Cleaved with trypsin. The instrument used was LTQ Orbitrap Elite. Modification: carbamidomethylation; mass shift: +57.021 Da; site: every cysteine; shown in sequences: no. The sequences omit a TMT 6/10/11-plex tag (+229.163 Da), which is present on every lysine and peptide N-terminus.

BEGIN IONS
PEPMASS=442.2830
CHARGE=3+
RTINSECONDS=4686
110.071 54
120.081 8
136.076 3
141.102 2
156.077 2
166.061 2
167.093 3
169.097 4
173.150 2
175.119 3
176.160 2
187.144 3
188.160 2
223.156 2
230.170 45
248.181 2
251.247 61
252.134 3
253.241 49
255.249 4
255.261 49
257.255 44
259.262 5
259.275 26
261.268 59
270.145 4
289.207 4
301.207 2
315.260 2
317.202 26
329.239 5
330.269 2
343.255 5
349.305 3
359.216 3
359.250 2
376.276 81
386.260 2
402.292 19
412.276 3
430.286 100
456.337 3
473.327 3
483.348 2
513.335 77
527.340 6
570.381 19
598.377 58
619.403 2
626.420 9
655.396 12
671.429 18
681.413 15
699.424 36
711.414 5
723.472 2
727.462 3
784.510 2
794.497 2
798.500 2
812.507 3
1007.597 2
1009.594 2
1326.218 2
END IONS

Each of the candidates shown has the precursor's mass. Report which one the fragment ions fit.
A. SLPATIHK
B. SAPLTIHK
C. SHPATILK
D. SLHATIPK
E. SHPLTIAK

It is A, SLPATIHK.

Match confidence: 0.99
Annotated peaks: y1 376.28, y2 513.34, y3 626.42, y4 727.46, y5 798.50, b1 317.20, b2 430.29, b3 527.34, b4 598.38, b5 699.42, b6 812.51, y1-17 359.25, b2-18 412.28, b5-18 681.41, b6-18 794.50, a1 289.21, a2 402.29, a4 570.38, a5 671.43, a6 784.51, int(PA-28) 141.10, int(PA) 169.10, int(PAT-18) 252.13, int(PAT) 270.15, imm H 110.07, whole tag 230.17